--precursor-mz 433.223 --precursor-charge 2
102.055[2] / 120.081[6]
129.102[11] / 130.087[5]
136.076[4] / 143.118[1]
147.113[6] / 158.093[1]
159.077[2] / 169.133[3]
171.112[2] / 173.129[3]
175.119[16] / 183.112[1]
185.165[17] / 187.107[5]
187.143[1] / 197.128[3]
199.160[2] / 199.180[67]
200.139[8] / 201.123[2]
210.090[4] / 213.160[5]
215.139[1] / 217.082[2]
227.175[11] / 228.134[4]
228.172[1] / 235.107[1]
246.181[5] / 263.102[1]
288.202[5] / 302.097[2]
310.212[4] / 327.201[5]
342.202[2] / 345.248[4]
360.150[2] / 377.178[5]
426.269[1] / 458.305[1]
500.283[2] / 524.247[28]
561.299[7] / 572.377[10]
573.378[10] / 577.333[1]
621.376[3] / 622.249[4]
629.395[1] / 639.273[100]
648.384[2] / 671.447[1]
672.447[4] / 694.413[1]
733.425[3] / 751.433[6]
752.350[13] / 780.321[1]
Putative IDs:
1) LLDFSDR - 95%
Modified residues: none; Bond coverage: 5 of 6; Order not fixed by the main ion series: S5-D6
Annotation:
120.08  imm. F
158.09  y1-NH3
175.12  y1
199.18  a2
227.18  b2
235.11  int(FS)
263.10  int(DF)
342.20  b3
360.15  y3-NH3
377.18  y3
524.25  y4
622.25  y5-NH3
639.27  y5
752.35  y6

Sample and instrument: Sample details: organism: Liquorilactobacillus hordei; strain: TMW 1.1822; material: whole culture cells; treatment: none (single culture); time: 10 hour; medium: water kefir medium. Protease used: trypsin. For these measurements the instrument was Q Exactive HF and fragmentation was done by HCD.